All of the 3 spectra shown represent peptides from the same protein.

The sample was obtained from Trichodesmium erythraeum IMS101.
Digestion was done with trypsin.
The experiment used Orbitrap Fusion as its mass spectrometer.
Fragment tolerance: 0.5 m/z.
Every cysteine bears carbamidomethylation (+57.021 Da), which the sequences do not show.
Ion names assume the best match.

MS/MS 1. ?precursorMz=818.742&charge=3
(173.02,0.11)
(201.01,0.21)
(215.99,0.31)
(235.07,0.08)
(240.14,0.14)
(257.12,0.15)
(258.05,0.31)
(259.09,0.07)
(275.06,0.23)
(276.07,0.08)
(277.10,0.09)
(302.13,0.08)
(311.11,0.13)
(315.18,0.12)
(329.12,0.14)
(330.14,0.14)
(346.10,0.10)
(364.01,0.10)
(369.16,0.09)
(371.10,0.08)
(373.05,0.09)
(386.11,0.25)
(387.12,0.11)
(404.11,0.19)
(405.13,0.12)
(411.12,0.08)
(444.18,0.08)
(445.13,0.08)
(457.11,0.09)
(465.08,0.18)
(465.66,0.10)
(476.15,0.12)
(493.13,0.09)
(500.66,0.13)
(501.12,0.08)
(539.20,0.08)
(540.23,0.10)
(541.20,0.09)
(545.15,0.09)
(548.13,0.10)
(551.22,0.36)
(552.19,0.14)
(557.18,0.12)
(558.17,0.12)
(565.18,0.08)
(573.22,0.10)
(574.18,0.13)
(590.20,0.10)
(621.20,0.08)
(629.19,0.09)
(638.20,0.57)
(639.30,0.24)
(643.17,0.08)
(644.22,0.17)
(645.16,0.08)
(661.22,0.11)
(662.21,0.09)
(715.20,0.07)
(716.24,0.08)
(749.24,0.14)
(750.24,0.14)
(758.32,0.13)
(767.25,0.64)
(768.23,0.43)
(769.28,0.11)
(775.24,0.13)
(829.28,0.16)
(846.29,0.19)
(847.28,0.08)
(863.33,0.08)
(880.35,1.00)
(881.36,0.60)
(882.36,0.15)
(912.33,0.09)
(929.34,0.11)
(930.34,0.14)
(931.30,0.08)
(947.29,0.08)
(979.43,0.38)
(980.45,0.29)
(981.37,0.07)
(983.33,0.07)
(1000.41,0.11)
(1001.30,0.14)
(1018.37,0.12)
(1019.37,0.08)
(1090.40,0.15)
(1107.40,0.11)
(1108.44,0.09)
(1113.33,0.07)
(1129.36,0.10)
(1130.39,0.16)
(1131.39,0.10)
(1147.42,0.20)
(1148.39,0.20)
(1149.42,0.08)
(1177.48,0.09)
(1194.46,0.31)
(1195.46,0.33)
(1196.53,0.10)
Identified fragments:
275.06,y2 +QK
404.11,y3 +E
551.22,y4 +F
638.20,y5 +S
767.25,y6 +E
880.35,y7 +I
979.43,y8 +V
1107.40,y9 +Q
1194.46,y10 +S
201.01,b2 +LS
329.12,b3 +Q
476.15,b4 +F
590.20,b5 +N
661.22,b6 +A
775.24,b7 +N
846.29,b8 +A
947.29,b9 +T
1018.37,b10 +A
1147.42,b11 +E
574.18,b11^2+
258.05,y2-NH3
386.11,y3-H2O
621.20,y5-NH3
749.24,y6-H2O
750.24,y6-NH3
863.33,y7-NH3
1177.48,y10-NH3
311.11,b3-H2O
643.17,b6-H2O
644.22,b6-NH3
829.28,b8-NH3
929.34,b9-H2O
930.34,b9-NH3
1000.41,b10-H2O
173.02,a2
1090.40,b20^2+ or y9-NH3
552.19,y4 iso1
639.30,y5 iso1
645.16,b6-NH3 iso1
847.28,b8 iso1
881.36,y7 iso1
931.30,b9-NH3 iso1
980.45,y8 iso1
1019.37,b10 iso1
1108.44,y9 iso1
Best candidate: LSQFNANATAEISQVIESFEQK
ID confidence: 0.99

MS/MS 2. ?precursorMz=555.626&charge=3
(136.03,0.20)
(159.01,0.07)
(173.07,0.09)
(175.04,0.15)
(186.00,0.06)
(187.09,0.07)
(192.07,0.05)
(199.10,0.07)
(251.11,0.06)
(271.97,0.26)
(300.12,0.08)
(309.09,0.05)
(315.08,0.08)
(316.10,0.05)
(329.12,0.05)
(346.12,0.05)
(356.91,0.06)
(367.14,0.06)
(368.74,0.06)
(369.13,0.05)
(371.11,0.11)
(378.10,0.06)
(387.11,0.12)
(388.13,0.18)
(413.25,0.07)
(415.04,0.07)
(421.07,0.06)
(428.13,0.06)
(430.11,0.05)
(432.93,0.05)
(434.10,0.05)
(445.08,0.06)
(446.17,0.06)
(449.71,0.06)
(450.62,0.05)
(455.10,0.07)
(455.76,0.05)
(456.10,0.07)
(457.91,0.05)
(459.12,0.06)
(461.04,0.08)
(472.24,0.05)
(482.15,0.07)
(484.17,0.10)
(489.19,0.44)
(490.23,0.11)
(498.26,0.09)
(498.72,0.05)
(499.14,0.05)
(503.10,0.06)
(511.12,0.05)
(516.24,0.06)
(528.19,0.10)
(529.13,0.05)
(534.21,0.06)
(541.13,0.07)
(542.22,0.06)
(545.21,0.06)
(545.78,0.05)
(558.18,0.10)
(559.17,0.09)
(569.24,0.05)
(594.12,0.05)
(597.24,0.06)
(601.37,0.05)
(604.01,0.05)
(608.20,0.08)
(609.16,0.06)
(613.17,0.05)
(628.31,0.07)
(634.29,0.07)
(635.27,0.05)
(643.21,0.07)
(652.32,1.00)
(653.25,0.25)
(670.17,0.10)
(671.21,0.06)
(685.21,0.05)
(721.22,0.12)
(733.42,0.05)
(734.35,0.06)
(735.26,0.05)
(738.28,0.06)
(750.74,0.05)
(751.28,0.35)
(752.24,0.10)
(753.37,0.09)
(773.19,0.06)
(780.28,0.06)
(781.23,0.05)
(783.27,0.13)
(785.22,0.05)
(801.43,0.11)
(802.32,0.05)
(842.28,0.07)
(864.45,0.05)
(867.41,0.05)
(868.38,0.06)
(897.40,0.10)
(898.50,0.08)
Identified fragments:
175.04,y1 +R
388.13,y3 +VN
489.19,y4 +T
652.32,y5 +Y
751.28,y6 +V
864.45,y7 +I
569.24,y10^2+ +DGT
300.12,b2 +LW
413.25,b3 +L
528.19,b4 +D
643.21,b5 +D
801.43,b7 +GT
371.11,y3-NH3
634.29,y5-H2O
783.27,b7-H2O
498.26,b9-H2O^2+
271.97,y2-NH3 or a2
136.03,imm Y
159.01,imm W
490.23,y4 iso1
653.25,y5 iso1
752.24,y6 iso1
802.32,b7 iso1
Best candidate: LWLDDGTIVYTVNR
ID confidence: 0.99

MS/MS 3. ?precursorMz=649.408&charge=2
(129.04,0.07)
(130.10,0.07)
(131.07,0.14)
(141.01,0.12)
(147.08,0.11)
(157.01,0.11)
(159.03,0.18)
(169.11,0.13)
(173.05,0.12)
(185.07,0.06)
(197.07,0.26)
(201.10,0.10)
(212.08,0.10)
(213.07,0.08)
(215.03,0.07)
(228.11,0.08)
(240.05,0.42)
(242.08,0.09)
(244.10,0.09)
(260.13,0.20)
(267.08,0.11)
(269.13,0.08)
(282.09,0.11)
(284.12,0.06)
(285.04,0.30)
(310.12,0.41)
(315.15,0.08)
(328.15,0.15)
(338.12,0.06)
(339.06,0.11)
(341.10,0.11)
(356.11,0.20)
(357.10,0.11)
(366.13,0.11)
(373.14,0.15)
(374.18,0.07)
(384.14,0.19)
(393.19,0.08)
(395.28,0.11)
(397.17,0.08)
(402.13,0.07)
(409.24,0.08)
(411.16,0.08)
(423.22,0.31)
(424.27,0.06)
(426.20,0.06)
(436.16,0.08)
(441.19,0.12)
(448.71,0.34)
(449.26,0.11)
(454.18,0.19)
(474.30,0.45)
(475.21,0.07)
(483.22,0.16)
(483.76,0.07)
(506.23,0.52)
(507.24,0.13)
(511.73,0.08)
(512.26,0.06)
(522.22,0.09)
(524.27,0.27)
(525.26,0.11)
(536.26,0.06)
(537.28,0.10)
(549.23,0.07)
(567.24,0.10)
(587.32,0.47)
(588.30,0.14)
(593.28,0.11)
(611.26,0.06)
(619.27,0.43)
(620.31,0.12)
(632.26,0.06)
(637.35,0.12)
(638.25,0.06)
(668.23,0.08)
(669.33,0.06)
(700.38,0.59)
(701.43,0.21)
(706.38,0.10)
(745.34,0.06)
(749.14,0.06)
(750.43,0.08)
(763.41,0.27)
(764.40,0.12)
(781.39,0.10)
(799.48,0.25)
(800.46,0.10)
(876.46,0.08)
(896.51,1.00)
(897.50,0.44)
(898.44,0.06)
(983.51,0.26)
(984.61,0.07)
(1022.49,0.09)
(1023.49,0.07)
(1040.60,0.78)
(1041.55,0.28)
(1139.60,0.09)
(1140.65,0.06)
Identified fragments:
147.08,y1 +K
260.13,y2 +L
373.14,y3 +I
474.30,y4 +T
587.32,y5 +L
700.38,y6 +I
799.48,y7 +V
896.51,y8 +P
448.71,y8^2+
983.51,y9 +S
1040.60,y10 +G
1139.60,y11 +V
159.03,b2 +GT
315.15,b4 +VG
402.13,b5 +S
129.04,y1-H2O
242.08,y2-H2O
141.01,b2-H2O
240.05,b3-H2O
384.14,b5-H2O
131.07,a2
475.21,y4 iso1
588.30,y5 iso1
701.43,y6 iso1
800.46,y7 iso1
897.50,y8 iso1
984.61,y9 iso1
1041.55,y10 iso1
1140.65,y11 iso1
Best candidate: GTVGSPVILTILK
ID confidence: 0.99

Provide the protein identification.
Carboxyl-terminal-processing protease (Tery_1138, Q116S4).

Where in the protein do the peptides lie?
GTVGSPVILTILK (171-183), LSQFNANATAEISQVIESFEQK (222-243), LWLDDGTIVYTVNR (269-282).

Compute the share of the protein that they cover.
The covered part amounts to 49 of 412 residues (12%).